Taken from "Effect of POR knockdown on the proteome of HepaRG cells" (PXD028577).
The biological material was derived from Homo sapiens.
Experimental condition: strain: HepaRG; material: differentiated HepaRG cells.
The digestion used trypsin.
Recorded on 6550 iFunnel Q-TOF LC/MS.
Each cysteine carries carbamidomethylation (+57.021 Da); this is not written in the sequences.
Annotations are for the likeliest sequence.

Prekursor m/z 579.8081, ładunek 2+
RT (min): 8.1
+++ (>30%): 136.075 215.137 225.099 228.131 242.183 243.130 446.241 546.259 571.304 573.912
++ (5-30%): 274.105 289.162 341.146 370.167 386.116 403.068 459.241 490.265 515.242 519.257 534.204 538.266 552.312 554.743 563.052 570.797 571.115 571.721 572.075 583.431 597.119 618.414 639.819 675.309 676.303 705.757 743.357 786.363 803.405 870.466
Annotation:
y2 +NR 289.162
y4 +QE 546.259
y5 +E 675.309
y6 +K 803.405
b2 +EI 243.130
b7 870.466
y6-NH3 786.363
a2 215.137
parent-H2O^2 570.797
parent-NH3^2 571.304
What it could be:
#1 EILKEQENR, 99%
Mods: none; Formula: C48H83N15O18; Theoretical neutral mass: 1157.6041 Da; Mass error: -2.1 ppm; Share of listed intensity explained: 38%; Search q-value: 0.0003; Order not fixed by the main ion series: E1-I2, Q6-E7, N8-R9